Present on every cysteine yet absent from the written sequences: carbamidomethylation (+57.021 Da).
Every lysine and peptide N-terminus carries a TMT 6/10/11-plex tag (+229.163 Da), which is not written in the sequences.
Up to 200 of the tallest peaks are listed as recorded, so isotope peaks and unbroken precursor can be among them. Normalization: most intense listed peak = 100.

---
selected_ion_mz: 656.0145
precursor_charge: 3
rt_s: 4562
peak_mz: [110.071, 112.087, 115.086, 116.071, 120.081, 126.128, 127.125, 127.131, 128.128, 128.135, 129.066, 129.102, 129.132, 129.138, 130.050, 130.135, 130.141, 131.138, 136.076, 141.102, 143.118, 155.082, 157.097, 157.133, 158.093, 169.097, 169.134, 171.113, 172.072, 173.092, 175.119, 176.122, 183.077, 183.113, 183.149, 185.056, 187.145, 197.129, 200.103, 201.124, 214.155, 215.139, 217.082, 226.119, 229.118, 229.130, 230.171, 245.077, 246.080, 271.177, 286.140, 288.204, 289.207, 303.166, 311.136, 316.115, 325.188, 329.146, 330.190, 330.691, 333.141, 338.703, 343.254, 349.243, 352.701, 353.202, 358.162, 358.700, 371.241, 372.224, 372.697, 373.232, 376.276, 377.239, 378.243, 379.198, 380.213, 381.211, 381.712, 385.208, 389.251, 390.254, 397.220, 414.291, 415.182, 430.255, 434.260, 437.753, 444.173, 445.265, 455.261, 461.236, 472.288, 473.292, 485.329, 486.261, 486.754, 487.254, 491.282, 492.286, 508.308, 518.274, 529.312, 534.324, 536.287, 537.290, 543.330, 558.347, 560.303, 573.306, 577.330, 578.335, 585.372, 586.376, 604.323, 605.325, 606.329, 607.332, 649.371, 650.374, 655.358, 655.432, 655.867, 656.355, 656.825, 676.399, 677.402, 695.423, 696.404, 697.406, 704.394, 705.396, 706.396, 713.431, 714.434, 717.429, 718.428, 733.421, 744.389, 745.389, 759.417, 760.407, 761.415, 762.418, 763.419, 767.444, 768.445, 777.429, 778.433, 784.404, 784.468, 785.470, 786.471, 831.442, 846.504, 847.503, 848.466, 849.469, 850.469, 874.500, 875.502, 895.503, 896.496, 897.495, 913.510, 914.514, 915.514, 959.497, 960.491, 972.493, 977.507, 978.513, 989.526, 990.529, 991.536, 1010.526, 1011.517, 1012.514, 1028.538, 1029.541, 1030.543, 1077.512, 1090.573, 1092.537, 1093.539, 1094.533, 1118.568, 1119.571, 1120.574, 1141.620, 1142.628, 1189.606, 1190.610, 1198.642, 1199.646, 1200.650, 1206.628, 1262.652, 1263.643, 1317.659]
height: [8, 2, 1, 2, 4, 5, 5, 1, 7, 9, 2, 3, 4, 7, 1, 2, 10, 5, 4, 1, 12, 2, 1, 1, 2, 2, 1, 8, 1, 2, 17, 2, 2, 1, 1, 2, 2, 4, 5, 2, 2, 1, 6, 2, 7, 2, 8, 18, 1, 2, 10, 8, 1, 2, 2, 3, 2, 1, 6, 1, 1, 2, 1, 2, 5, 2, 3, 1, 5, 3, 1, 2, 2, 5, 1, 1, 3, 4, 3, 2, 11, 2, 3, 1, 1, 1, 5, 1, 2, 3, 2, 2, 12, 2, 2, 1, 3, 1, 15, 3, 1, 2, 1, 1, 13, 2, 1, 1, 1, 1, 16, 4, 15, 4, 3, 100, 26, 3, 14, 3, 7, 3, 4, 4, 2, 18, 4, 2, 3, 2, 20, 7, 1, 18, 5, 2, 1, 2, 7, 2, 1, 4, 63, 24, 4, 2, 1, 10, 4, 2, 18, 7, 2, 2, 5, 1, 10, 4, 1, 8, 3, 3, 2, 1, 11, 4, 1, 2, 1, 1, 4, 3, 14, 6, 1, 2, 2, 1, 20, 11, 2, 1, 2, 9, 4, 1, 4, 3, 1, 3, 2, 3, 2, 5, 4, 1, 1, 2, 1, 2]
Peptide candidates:
1. FGGNVGLDEAQIM(+15.99)TLR, almost certain
Modified residues: oxidation on M13; Chemical formula: C82[13C]4H141N22[15N]O27S; Matched intensity: 85%; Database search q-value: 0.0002; From protein: Pentapeptide repeat (Synpcc7942_0415, Q31R72); Taxon: Synechococcus elongatus; Neutral mass: 1965.022 Da; Stretches of unproven order: none
Peak assignments:
y1	175.12
y2	288.20
y3	389.25
y4	536.29
y5	649.37
y5(2+)	325.19
y6	777.43
y7	848.47
y8	977.51
y9	1092.54
y11	1262.65
b1	377.24
b2	434.26
b3	491.28
b4	605.33
b5	704.39
b6	761.42
b7	874.50
b8	989.53
b9	1118.57
b10	1189.61
b11	1317.66
y1-NH3	158.09
y2-NH3	271.18
y3-H2O	371.24
y3-NH3	372.22
y4-CH4SO	472.29
y4-H2O	518.27
y5-CH4SO	585.37
y6-CH4SO	713.43
y6-H2O	759.42
y6-NH3	760.41
y6-H2O(2+)	380.21
y7-CH4SO	784.47
y7-NH3	831.44
y8-CH4SO	913.51
y8-H2O	959.50
y9-CH4SO	1028.54
y10-CH4SO	1141.62
y11-CH4SO	1198.64
b6-NH3	744.39
b8-NH3	972.49
a1	349.24
a4	577.33
a5	676.40
a6	733.42
a7	846.50
a9	1090.57
internal-VG-CO	129.10
internal-GL-CO	143.12
internal-VG	157.10
internal-GL	171.11
internal-GN	172.07
internal-TL-CO	187.15
internal-TL-H2O	197.13
internal-AQ	200.10
internal-LD-CO	201.12
internal-TL	215.14
internal-DE-CO	217.08
internal-LD	229.12
internal-DE	245.08
internal-GLD	286.14
internal-EAQ-H2O	311.14
internal-DEA	316.12
internal-EAQ	329.15
internal-LDE	358.16
internal-VGLD	385.21
internal-GLDE	415.18
internal-DEAQ	444.17
immonium R-NH3	112.09
immonium F	120.08
tag ion	230.17
tag reporter	126.13
tag reporter	127.13
tag reporter	127.13
tag reporter	128.13
tag reporter	128.14
tag reporter	129.13
tag reporter	129.14
tag reporter	130.14
tag reporter	130.14
tag reporter	131.14
y1 13C	176.12
internal-DE 13C	246.08
y2 13C	289.21
b1 13C	378.24
y3 13C	390.25
y4-CH4SO 13C	473.29
b3 13C	492.29
y4 13C	537.29
a4 13C	578.34
y5-CH4SO 13C	586.38
b4 13C	606.33
b4 13C2	607.33
y5 13C	650.37
a5 13C	677.40
b5 13C	705.40
b5 13C2	706.40
y6-CH4SO 13C	714.43
b6-NH3 13C	745.39
b6 13C	762.42
b6 13C2	763.42
y6 13C	778.43
y7-CH4SO 13C	785.47
y7-CH4SO 13C2	786.47
a7 13C	847.50
y7 13C	849.47
y7 13C2	850.47
b7 13C	875.50
y8-CH4SO 13C	914.51
y8-CH4SO 13C2	915.51
y8-H2O 13C	960.49
y8 13C	978.51
b8 13C	990.53
b8 13C2	991.54
y9-CH4SO 13C	1029.54
y9-CH4SO 13C2	1030.54
y9 13C	1093.54
y9 13C2	1094.53
b9 13C	1119.57
b9 13C2	1120.57
y10-CH4SO 13C	1142.63
b10 13C	1190.61
y11-CH4SO 13C	1199.65
y11-CH4SO 13C2	1200.65
y11 13C	1263.64

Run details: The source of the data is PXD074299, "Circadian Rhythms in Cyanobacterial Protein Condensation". Sample organism: Synechococcus elongatus PCC 7942 = FACHB-805. The sample: strain: PCC 7942; time: dawn; extract: soluble supernatant fraction. The peptides come from proteins digested with trypsin. Acquired on Orbitrap Fusion Lumos with HCD.